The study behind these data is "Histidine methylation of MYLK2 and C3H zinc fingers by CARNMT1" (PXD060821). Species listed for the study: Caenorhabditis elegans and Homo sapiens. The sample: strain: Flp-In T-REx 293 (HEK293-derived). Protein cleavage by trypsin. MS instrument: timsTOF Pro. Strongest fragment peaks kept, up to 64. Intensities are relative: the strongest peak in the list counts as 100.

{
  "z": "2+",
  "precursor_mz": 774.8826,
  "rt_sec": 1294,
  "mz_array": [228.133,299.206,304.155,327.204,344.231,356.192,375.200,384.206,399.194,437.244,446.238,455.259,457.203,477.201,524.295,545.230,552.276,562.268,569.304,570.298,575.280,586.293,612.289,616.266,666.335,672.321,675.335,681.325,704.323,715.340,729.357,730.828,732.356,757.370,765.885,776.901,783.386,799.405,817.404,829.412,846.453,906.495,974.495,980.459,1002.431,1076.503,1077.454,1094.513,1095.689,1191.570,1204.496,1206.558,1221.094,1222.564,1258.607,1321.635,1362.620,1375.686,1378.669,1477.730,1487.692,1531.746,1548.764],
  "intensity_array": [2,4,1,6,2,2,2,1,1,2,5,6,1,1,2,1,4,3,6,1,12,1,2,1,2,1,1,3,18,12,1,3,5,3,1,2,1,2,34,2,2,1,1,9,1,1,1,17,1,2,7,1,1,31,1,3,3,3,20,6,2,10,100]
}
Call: AVGVQNYLEEAAER (secure)
Calculated monoisotopic mass: 1547.7580 Da | Precursor mass error: -4.7 ppm | Intensity explained: 81% | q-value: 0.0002
Explained peaks: 1548.76 precursor; 817.40 y7; 1222.56 y10; 1378.67 y12; 704.32 y6; 1094.51 y9; 575.28 y5; 715.34 b7-NH3; 980.46 y8; 569.30 b6; 455.26 b5; 1477.73 y13; 327.20 b4; 732.36 b7; 446.24 y4; 299.21 a4; 552.28 b6-NH3; 1321.64 y11; 681.33 y12-NH3++; 375.20 y3; 437.24 b5-H2O; 228.13 b3; 799.41 y7-H2O; 974.50 b9; 1076.50 y9-H2O; 765.89 precursor-H2O++